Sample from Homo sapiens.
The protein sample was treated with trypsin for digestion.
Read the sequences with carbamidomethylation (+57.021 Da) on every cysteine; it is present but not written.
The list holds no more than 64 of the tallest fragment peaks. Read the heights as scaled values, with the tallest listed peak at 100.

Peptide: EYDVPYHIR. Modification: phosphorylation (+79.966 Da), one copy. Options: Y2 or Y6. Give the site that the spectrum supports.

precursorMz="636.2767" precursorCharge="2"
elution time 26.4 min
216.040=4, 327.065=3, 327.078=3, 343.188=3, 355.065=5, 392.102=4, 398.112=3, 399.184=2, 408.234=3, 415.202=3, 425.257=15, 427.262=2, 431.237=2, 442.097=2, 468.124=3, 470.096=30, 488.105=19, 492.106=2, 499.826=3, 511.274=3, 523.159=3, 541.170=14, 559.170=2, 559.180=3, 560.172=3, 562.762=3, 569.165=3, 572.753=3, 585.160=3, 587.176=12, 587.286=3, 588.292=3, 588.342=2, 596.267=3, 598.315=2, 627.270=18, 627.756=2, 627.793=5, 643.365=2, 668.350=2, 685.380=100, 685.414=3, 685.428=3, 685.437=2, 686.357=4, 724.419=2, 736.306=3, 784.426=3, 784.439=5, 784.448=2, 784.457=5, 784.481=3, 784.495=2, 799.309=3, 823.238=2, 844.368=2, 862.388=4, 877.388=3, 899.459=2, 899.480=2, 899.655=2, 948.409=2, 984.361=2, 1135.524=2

Compatible with b3 at 488.105, b4 at 587.176 and y5 at 685.380: Y2. Not compatible: Y6. The residue carrying it is Y2: EY(+79.97)DVPYHIR.

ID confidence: 99%
Peaks accounted for:
| m/z | ion |
|---|---|
| 343.188 | y5++ |
| 355.065 | b2-H2O |
| 408.234 | y3-NH3 |
| 425.257 | y3 |
| 470.096 | b3-H2O |
| 488.105 | b3 |
| 559.180 | a4 |
| 569.165 | b4-H2O |
| 587.176 | b4 |
| 587.286 | precursor-H3PO4++ |
| 627.270 | precursor-H2O++ |
| 627.756 | precursor-NH3++ |
| 668.350 | y5-NH3 |
| 685.380 | y5 |
| 784.448 | y6 |
| 899.480 | y7 |
| 984.361 | b7 |